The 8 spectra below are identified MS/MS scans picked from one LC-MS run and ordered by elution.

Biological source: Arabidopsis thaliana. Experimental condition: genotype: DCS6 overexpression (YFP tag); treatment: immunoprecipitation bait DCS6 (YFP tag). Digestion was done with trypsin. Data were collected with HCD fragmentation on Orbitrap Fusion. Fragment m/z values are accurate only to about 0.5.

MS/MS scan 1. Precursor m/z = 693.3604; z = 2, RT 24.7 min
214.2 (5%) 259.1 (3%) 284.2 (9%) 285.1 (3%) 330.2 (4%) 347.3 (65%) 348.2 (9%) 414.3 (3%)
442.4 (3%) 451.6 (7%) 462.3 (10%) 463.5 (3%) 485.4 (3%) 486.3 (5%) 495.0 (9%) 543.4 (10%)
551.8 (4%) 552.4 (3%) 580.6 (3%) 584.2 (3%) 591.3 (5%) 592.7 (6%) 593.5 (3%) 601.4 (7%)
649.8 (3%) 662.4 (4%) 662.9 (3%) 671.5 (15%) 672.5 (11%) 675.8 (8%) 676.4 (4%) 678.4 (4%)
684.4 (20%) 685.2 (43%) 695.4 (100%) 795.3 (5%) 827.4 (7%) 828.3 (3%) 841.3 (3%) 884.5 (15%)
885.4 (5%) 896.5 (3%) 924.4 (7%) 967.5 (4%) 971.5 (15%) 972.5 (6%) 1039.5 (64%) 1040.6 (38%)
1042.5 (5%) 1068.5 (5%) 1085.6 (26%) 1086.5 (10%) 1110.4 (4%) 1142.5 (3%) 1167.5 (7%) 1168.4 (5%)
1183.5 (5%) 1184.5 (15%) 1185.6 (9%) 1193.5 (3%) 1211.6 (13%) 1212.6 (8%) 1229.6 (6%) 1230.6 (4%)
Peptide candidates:
1) AIVNSGPREDATR (99%)
Elemental formula: C56H96N20O21; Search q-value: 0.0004
Marked peaks: {"y3+": 347.3, "y4+": 462.3, "y5+": 591.3, "y9++": 495.0, "y10++": 551.8, "y11++": 601.4, "b3+": 284.2, "b5+": 485.4, "b8+": 795.3, "b9+": 924.4, "b10+": 1039.5, "b11+": 1110.4, "b12+": 1211.6, "y2-NH3+": 259.1, "y3-NH3+": 330.2, "y7-NH3+": 827.4, "y8-NH3+": 884.5, "y9-NH3+": 971.5, "y10-NH3+": 1085.6, "y11-NH3+": 1184.5, "b12-H2O+": 1193.5, "a9+": 896.5, "p-H2O++": 684.4, "p-NH3++": 685.2, "y4+ iso1": 463.5, "y7-NH3+ iso1": 828.3, "y8-NH3+ iso1": 885.4, "y9-NH3+ iso1": 972.5, "b10+ iso1": 1040.6, "y10-NH3+ iso1": 1086.5, "y11-NH3+ iso1": 1185.6, "b12+ iso1": 1212.6}

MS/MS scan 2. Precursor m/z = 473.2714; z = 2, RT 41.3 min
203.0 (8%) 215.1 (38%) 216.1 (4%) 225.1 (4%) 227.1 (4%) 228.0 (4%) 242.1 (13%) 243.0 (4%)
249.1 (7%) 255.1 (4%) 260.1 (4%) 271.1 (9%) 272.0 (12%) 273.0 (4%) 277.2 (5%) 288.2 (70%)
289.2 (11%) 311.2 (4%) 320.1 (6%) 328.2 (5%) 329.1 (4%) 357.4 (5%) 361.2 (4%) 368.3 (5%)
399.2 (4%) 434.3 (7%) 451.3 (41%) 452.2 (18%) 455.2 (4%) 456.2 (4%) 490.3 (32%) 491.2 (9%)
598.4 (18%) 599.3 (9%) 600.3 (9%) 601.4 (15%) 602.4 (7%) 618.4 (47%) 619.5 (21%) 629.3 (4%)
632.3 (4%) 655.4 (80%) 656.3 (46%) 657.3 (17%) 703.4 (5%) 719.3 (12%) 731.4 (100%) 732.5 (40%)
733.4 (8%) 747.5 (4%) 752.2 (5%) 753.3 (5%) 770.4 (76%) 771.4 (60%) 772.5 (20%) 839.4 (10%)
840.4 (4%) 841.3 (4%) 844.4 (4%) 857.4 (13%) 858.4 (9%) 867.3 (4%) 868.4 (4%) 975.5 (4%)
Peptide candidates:
1) TLLQSDLR (99%)
Elemental formula: C40H72N12O14; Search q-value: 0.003
Marked peaks: {"y2+": 288.2, "y4+": 490.3, "y5+": 618.4, "y6+": 731.4, "y7+": 844.4, "b2+": 215.1, "b3+": 328.2, "b4+": 456.2, "y2-NH3+": 271.1, "y5-H2O+": 600.3, "y5-NH3+": 601.4, "y4+ iso1": 491.2, "y5-NH3+ iso1": 602.4, "y5+ iso1": 619.5, "y6+ iso1": 732.5}

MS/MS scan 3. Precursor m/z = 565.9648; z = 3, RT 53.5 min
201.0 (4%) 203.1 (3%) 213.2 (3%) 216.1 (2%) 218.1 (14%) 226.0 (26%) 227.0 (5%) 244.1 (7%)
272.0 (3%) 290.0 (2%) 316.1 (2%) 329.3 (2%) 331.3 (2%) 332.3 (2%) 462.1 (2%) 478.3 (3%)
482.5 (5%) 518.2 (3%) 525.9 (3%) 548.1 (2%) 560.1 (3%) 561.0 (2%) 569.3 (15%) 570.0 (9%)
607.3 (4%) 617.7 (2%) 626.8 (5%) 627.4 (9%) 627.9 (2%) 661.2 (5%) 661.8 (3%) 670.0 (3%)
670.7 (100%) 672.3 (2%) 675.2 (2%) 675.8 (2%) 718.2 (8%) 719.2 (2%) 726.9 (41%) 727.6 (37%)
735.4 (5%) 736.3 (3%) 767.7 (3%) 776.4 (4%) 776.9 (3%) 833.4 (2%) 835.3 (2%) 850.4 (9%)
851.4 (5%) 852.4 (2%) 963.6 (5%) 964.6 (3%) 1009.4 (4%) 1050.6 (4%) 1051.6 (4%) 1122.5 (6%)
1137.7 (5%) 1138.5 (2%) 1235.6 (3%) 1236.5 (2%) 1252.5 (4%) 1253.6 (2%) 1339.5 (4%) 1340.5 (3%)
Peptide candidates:
1) GSVLSDSSLDKEFIAK (99%)
Elemental formula: C74H122N18O27; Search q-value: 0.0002
Marked peaks: {"y2+": 218.1, "y3+": 331.3, "y4+": 478.3, "y5+": 607.3, "y6+": 735.4, "y7+": 850.4, "y8+": 963.6, "y8++": 482.5, "y9+": 1050.6, "y9++": 525.9, "y10++": 569.3, "y11+": 1252.5, "y11++": 626.8, "y12++": 670.7, "y13++": 726.9, "y14++": 776.4, "b3+": 244.1, "y11-NH3+": 1235.6, "b3-H2O+": 226.0, "a3+": 216.1, "y13-H2O++ or y13-NH3++": 718.2, "y6+ iso1": 736.3, "y7+ iso1": 851.4, "y8+ iso1": 964.6, "y11-NH3+ iso1": 1236.5, "y11+ iso1": 1253.6}

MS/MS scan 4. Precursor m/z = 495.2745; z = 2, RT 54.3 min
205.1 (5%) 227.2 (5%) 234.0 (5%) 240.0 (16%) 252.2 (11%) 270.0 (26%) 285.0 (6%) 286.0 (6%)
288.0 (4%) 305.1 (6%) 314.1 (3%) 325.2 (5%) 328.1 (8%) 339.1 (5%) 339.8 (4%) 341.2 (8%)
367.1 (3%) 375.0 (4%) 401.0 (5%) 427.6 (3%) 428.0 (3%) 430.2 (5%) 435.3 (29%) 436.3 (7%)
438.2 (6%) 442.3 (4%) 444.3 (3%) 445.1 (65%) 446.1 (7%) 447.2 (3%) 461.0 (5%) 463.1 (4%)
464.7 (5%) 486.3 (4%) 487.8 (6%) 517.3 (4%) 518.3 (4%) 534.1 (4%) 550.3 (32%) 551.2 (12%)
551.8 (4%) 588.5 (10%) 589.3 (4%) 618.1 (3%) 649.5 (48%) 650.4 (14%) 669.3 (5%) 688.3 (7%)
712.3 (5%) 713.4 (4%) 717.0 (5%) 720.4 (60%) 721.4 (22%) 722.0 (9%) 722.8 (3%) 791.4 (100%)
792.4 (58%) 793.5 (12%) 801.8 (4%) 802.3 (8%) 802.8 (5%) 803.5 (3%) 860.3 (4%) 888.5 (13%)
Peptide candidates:
1) TPAAVDLFR (99%)
Elemental formula: C45H72N12O13; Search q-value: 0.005
Marked peaks: {"y3+": 435.3, "y4+": 550.3, "y5+": 649.5, "y6+": 720.4, "y7+": 791.4, "y8+": 888.5, "y8++": 445.1, "b3+": 270.0, "b4+": 341.2, "b3-H2O+": 252.2, "y3+ iso1": 436.3, "y4+ iso1": 551.2, "y5+ iso1": 650.4, "y6+ iso1": 721.4, "y7+ iso1": 792.4}

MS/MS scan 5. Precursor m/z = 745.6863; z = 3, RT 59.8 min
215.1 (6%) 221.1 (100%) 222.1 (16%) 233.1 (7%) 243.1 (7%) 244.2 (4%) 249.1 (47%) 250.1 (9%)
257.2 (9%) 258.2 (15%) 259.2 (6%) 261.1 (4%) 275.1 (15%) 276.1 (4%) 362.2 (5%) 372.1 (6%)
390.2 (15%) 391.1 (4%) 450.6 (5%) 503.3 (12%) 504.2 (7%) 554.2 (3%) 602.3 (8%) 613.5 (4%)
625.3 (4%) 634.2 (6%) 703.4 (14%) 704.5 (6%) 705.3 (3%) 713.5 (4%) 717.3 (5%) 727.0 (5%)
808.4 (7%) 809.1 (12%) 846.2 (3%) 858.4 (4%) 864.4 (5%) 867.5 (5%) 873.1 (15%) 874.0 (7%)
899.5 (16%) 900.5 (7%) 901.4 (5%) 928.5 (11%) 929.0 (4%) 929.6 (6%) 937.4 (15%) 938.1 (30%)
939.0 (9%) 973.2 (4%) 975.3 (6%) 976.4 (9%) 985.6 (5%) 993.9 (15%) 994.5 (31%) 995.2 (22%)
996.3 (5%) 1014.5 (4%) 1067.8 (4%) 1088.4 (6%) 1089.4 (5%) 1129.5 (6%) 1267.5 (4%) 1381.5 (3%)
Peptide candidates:
1) TFIEEYADHDDPVTVIDQK (99%)
Elemental formula: C99H147N23O36; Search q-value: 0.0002
Marked peaks: {"y2+": 275.1, "y3+": 390.2, "y4+": 503.3, "y6+": 703.4, "y8+": 899.5, "y9+": 1014.5, "y10+": 1129.5, "y12+": 1381.5, "y13++": 727.0, "y15++": 873.1, "y16++": 937.4, "y17++": 993.9, "b2+": 249.1, "b3+": 362.2, "b12++": 717.3, "y2-H2O+": 257.2, "y2-NH3+": 258.2, "y3-H2O+": 372.1, "y16-H2O++": 928.5, "a2+": 221.1, "y5+ or b5-H2O+": 602.3, "y3+ iso1": 391.1, "y6+ iso1": 704.5, "y8+ iso1": 900.5}

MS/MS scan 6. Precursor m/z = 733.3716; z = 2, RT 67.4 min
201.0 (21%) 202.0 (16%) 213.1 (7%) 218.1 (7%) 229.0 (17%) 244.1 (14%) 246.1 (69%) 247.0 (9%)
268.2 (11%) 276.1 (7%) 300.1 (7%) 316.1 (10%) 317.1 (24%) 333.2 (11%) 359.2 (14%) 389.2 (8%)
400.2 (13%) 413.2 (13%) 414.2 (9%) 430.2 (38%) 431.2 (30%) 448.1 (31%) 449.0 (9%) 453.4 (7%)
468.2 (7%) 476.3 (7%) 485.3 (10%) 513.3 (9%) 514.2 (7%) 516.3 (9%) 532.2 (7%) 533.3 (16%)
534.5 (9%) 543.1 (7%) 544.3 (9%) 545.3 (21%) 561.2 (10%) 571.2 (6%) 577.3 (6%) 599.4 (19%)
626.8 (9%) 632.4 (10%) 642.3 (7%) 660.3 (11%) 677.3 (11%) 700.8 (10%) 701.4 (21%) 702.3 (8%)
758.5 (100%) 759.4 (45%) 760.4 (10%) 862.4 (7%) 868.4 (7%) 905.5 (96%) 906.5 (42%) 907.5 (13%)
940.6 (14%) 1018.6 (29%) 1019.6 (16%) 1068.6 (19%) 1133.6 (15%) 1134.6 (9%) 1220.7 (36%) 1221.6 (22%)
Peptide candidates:
1) MNSDLFGGVDAIVK (99%)
Elemental formula: C64H104N16O21S; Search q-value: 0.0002
Marked peaks: {"y3+": 359.2, "y4+": 430.2, "y5+": 545.3, "y7+": 701.4, "y8+": 758.5, "y9+": 905.5, "y9++": 453.4, "y10+": 1018.6, "y11+": 1133.6, "y12+": 1220.7, "b3+": 333.2, "b4+": 448.1, "b5+": 561.2, "b2-NH3+": 229.0, "b3-NH3+": 316.1, "b5-H2O+": 543.1, "b5-NH3+": 544.3, "a2+": 218.1, "a5+": 533.3, "b2+ or y2+": 246.1, "b4+ iso1": 449.0, "y7+ iso1": 702.3, "y8+ iso1": 759.4, "y9+ iso1": 906.5, "y10+ iso1": 1019.6, "y11+ iso1": 1134.6, "y12+ iso1": 1221.6}

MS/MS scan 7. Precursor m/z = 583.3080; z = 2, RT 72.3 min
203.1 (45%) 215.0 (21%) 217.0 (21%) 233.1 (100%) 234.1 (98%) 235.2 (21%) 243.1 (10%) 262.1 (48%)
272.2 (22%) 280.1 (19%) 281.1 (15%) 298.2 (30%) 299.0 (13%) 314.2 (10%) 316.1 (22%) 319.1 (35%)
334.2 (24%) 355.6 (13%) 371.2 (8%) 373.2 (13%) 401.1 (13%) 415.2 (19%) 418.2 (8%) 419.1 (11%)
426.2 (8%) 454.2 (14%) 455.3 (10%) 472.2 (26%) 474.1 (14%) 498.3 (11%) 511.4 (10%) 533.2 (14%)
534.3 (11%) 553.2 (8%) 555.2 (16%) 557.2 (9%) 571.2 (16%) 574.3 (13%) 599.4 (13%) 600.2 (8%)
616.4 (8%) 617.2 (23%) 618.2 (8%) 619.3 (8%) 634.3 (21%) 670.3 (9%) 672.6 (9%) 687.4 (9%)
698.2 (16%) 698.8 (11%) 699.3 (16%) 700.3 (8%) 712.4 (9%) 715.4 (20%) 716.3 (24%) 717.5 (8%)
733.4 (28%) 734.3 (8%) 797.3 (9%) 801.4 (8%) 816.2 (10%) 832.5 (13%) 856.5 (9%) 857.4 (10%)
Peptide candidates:
1) NFGVDTVVTTL (99%)
Elemental formula: C52H84N12O18; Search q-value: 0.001
Marked peaks: {"y2+": 233.1, "y3+": 334.2, "b2+": 262.1, "b3+": 319.1, "b4+": 418.2, "b5+": 533.2, "b6+": 634.3, "b7+": 733.4, "b8+": 832.5, "y4-H2O+": 415.2, "b4-NH3+": 401.1, "b6-NH3+": 617.2, "b7-H2O+": 715.4, "b7-NH3+": 716.3, "p-H2O++": 574.3, "b6-NH3+ iso1": 618.2, "b7-NH3+ iso1": 717.5, "b7+ iso1": 734.3}

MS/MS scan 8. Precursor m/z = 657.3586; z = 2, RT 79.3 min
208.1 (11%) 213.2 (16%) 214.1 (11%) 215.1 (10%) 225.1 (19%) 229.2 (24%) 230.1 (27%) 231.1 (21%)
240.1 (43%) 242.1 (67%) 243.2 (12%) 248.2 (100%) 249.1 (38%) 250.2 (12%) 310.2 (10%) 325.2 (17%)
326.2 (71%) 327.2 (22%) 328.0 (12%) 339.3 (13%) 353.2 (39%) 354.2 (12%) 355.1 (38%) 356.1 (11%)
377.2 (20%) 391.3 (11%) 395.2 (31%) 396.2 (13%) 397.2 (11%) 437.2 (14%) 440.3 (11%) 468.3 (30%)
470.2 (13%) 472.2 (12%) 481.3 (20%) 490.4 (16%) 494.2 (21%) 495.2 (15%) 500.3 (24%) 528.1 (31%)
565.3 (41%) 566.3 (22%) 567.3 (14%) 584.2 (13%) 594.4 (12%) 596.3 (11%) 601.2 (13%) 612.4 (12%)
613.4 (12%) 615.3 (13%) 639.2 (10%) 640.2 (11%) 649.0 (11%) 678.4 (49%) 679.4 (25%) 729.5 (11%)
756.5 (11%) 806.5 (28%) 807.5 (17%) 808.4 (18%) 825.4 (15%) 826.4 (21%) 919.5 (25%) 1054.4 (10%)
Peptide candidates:
1) LQPIDPAAIFTQ (98%)
Elemental formula: C61H96N14O18; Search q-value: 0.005; Source protein: AP-4 complex subunit mu (AP4M, Q9SB50)
Marked peaks: {"y2+": 248.2, "y3+": 395.2, "b2+": 242.1, "b3+": 339.3, "b8+": 806.5, "b9+": 919.5, "y2-H2O+": 230.1, "y3-H2O+": 377.2, "b2-NH3+": 225.1, "b8+ iso1": 807.5}